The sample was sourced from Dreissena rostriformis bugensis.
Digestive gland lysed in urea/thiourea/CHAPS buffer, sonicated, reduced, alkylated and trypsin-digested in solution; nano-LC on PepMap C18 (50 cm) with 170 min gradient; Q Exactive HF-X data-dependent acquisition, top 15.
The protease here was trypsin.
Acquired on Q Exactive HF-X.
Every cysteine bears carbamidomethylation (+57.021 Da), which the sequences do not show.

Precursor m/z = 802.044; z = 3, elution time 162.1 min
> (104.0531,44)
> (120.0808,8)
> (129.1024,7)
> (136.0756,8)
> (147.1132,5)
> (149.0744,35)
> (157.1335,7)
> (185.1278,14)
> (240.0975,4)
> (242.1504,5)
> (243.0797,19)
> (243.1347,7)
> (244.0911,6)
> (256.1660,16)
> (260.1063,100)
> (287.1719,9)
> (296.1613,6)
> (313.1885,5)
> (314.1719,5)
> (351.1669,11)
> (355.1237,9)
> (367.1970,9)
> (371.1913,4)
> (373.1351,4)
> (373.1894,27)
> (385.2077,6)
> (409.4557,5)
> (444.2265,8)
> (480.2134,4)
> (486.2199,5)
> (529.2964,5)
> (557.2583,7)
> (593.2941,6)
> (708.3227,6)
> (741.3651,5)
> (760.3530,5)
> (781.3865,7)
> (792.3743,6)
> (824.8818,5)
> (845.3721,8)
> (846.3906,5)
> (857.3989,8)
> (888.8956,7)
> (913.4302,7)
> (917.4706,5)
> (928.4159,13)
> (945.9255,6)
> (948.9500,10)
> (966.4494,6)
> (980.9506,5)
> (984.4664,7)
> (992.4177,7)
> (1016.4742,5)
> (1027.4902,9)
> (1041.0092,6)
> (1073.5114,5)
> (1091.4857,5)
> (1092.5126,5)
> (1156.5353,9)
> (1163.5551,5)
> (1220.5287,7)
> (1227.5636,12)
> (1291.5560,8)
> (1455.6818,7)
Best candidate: MQLQALEADLAEVM(ox)HDLEGM(ox)K (confident)
Formula: C100H166N26O36S3; Explained intensity: 65%; Protein match: Uncharacterized protein (DPMN_148574, A0A9D4FC52); Residues the ladder does not order: M1-Q2, Q4-A8, D9-L10, G19-M20
Assigned peaks:
immonium M	104.05
y1-H2O	129.10
y1	147.11
internal AL-CO	157.13
internal AL	185.13
internal QL	242.15
b2-NH3	243.08
internal LE	243.13
b2	260.11
y3-CH4SO	287.17
internal ALE-H2O	296.16
internal LQA	313.19
internal ALE	314.17
y3	351.17
internal ADLA	371.19
b3	373.19
internal ALEA	385.21
y4	480.21
y5-CH4SO	529.30
y5	593.29
y6	708.32
y13++	760.35
y7-CH4SO	781.39
y7	845.37
y8-CH4SO	928.42
y18-CH4SO++	984.47
y8	992.42
y18++	1016.47
b18++	1027.49
y9	1091.49
y10-CH4SO	1156.54
y10	1220.53
y11-CH4SO	1227.56
y11	1291.56
y13-CH4SO	1455.68